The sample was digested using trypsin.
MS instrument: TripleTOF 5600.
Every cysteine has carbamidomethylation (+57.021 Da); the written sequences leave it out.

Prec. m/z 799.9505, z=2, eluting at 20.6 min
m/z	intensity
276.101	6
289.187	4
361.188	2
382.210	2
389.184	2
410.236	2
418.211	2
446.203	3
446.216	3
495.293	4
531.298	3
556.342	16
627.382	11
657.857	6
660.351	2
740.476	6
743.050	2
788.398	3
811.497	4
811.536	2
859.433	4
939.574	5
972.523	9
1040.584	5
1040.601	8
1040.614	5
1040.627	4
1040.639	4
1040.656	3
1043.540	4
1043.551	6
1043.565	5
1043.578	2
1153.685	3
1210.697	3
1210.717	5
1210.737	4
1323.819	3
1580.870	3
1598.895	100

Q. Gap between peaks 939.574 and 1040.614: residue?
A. The gap is 101.040, which matches threonine (T), residue mass 101.048.

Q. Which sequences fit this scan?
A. AGM[Oxidation]IGITQALAPGLAAK
Confidence: 99%

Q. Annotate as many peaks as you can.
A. 1598.895 is precursor, 556.342 is y6, 627.382 is y7, 972.523 is b10, 740.476 is y8, 1043.551 is b11, 276.101 is b3, 939.574 is y10, 1040.614 is y11, 1210.717 is y13, 859.433 is b9, 289.187 is y3, 495.293 is b6-CH4SO, 811.497 is y9, 1323.819 is y14, 446.203 is b5, 1153.685 is y12, 788.398 is b8, 660.351 is b7, 361.188 is a4, 389.184 is b4, 418.211 is a5, 382.210 is b5-CH4SO